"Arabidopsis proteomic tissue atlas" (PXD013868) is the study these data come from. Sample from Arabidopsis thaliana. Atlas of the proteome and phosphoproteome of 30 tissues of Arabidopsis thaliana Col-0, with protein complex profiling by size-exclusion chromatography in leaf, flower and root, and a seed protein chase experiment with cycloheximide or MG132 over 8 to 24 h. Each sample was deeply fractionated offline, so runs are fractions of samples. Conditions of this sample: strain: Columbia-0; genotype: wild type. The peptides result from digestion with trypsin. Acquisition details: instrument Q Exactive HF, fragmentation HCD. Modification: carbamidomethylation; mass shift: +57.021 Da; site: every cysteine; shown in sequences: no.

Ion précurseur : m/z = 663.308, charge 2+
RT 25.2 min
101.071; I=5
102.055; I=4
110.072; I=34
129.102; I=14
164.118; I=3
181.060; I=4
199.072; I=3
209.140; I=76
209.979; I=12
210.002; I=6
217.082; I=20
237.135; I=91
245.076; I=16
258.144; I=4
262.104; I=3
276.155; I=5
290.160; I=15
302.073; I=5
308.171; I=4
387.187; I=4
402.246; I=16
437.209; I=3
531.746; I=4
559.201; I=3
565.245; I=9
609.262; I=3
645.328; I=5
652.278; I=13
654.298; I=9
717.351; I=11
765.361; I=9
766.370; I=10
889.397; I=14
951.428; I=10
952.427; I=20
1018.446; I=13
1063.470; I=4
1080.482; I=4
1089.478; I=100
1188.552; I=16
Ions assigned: 402.246 y(3)+, 717.351 y(6)+, 889.397 y(8)+, 1018.446 y(9)+, 1089.478 y(10)+, 1188.552 y(11)+, 237.135 b(2)+, 308.171 b(3)+, 437.209 b(4)+, 609.262 b(6)+, 290.160 b(3)-H2O+, 209.140 a(2)+, 654.298 precursor-H2O++, 217.082 int(ED-CO), 245.076 int(ED), 102.055 imm E, 110.072 imm H
Putative peptide: HVAEGDAEDINR
Estimated confidence: high, 99%
PTMs: none
Share of listed intensity explained: 74%
Measured neutral mass: 1324.601 Da
Order not fixed by the main ion series: G5-D6, A7-D9, I10-R12